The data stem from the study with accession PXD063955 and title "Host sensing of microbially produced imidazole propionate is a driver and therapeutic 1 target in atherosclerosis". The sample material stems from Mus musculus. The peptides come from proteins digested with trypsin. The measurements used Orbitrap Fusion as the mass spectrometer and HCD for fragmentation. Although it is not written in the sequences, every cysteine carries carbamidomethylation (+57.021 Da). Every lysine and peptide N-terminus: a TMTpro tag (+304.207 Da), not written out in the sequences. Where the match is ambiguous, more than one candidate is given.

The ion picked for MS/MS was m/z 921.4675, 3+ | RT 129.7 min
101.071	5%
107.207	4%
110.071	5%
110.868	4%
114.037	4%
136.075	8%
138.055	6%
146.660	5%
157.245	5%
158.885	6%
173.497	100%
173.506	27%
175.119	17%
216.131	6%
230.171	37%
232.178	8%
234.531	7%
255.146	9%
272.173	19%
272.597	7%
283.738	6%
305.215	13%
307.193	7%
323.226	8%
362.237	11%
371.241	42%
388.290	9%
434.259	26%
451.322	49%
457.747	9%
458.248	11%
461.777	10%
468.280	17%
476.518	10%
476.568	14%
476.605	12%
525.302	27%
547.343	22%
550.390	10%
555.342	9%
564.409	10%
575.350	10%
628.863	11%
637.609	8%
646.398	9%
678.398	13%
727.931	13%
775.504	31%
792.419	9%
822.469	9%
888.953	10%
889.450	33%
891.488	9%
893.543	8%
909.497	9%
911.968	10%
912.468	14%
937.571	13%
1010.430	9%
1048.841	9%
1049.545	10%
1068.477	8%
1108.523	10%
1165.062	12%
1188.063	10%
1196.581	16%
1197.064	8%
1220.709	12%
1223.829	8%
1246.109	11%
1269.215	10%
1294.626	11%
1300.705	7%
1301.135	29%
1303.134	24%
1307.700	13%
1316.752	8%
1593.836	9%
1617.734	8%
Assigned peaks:
175.119: y1+
272.173: y2+
371.241: y3+
1108.523: y16++
1165.062: y17++
434.259: b1+
547.343: b2+
822.469: b4+
909.497: b5+
1196.581: b15++
1246.109: b16++
1294.626: b17++
255.146: y2-NH3+
891.488: b5-H2O+
1188.063: b15-NH3++
101.071: immonium Q
305.215: whole tag
Potential peptides: {"EIFQSMSNTDEKEEDVPR": "90%"}
Mods: only the fixed ones
Molecular formula: C105[13C]14H190N26[15N]4O42S
Calculated monoisotopic mass: 2761.3726 Da
Precursor error: +2.9 ppm
Share of listed intensity explained: 23%
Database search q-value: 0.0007
Taxon: Mus musculus
Residues whose order the peaks leave open: F3-Q4, M6-D15